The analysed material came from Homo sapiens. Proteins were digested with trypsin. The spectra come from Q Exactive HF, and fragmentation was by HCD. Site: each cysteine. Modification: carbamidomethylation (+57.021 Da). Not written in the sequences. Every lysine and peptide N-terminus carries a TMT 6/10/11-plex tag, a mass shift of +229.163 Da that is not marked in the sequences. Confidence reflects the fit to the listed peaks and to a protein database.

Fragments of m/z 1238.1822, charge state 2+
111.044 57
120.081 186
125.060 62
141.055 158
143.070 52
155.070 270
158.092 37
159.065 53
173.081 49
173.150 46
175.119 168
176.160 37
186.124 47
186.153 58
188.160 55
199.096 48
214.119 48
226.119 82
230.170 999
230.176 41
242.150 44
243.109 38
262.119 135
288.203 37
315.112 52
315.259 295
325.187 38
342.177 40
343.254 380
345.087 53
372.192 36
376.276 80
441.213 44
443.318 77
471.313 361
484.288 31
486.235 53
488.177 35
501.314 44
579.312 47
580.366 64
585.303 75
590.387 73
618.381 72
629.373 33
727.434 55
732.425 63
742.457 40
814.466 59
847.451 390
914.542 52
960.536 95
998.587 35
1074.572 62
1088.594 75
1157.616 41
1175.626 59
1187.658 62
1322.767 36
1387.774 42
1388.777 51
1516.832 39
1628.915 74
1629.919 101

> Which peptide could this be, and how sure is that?
IQFNDLQSLLCATLQNVLR 99%

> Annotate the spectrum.
175.119 -> y1, 288.203 -> y2, 501.314 -> y4, 629.373 -> y5, 742.457 -> y6, 914.542 -> y8, 1074.572 -> y9, 1187.658 -> y10, 1387.774 -> y12, 1628.915 -> y14, 343.254 -> b1, 471.313 -> b2, 618.381 -> b3, 732.425 -> b4, 847.451 -> b5, 960.536 -> b6, 1088.594 -> b7, 1175.626 -> b8, 158.092 -> y1-NH3, 484.288 -> y4-NH3, 1157.616 -> b8-H2O, 315.259 -> a1, 443.318 -> a2, 590.387 -> a3, 186.124 -> int. NV-CO, 214.119 -> int. NV, 242.150 -> int. LQ, 243.109 -> int. QN, 262.119 -> int. FN, 342.177 -> int. QNV, 120.081 -> imm. F, 230.170 -> cleaved tag, 1388.777 -> y12 iso1, 1629.919 -> y14 iso1

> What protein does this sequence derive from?
Importin subunit beta-1 (KPNB1, Q14974), residues 575 to 593.